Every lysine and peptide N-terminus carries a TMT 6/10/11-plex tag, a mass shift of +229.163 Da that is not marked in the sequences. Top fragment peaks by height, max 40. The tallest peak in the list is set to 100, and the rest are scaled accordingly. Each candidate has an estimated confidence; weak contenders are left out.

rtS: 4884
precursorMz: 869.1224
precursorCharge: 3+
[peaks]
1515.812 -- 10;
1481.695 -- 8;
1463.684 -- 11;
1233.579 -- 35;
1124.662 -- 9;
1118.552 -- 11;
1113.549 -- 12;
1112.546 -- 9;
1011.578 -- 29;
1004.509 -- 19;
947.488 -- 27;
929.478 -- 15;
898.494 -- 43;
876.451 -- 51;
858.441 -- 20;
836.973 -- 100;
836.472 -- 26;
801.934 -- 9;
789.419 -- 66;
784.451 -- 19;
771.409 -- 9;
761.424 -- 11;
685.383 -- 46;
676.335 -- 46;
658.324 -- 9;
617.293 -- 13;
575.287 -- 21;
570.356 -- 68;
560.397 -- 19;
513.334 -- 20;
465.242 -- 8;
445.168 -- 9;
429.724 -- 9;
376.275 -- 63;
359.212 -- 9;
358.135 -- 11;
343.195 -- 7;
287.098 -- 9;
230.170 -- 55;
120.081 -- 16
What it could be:
- ESETLSAGNDFTIINVDGHK (99%)
Mods: only the fixed ones; Formula: C107[13C]8H183N27[15N]2O39; Calculated mass: 2604.3437 Da; Precursor error: +0.6 ppm; Share of listed intensity explained: 77%; Organism: Drosophila melanogaster; Stretches of unproven order: S2-E3, F11-T12
Peak assignments:
* 120.081 = immonium F
* 230.170 = tag ion
* 287.098 = internal GND
* 343.195 = y4^2
* 358.135 = internal AGND
* 359.212 = b1
* 376.275 = y1
* 513.334 = y2
* 570.356 = y3
* 575.287 = b3
* 658.324 = b4-H2O
* 676.335 = b4
* 685.383 = y4
* 761.424 = a5
* 771.409 = b5-H2O
* 784.451 = y5
* 789.419 = b5
* 858.441 = b6-H2O
* 876.451 = b6
* 898.494 = y6
* 929.478 = b7-H2O
* 947.488 = b7
* 1004.509 = b8
* 1011.578 = y7
* 1118.552 = b9
* 1124.662 = y8
* 1233.579 = b10
* 1463.684 = b12-H2O
* 1481.695 = b12

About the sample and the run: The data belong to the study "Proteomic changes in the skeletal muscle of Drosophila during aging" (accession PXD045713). The biological material was derived from Drosophila melanogaster. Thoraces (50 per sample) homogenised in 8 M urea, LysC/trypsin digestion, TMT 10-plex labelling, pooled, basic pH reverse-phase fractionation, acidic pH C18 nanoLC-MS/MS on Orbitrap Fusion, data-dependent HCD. Conditions of this sample: run type: fraction series; strain: w1118; material: thorax (skeletal muscle), male; mixed conditions: age 1 week and 8 weeks; fraction: 9. Digestion protease: trypsin. The mass spectrometer used was Orbitrap Fusion, with HCD as the fragmentation method.